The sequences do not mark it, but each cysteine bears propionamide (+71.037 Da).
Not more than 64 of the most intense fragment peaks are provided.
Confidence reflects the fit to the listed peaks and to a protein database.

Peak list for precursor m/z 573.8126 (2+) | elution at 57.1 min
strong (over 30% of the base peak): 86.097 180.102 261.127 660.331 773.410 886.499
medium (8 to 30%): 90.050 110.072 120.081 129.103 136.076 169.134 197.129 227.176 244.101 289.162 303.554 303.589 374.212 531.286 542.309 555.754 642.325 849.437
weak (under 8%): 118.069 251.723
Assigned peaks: {"289.162": "y2", "531.286": "y4", "660.331": "y5", "773.410": "y6", "886.499": "y7", "261.127": "b2", "374.212": "b3", "642.325": "y5-H2O", "197.129": "b2-CH4SO", "227.176": "internal LL", "86.097": "imm. L/I"}
Putative peptide: LM(+15.99)LLELENR
Conf.: very high
Runners-up: none in contention
PTMs: oxidation on M2
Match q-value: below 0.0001
Taxon: Bos taurus
Neutral mass: 1145.611 Da

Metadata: Species: Bos taurus. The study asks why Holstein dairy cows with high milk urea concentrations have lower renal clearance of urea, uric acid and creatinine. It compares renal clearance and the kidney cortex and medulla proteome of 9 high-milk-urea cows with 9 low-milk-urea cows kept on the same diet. Sample details: strain: German Holstein; material: kidney cortex and medulla; medium: total mixed ration, 15% crude protein. Proteolysis was carried out with trypsin. The instrument was Q Exactive HF.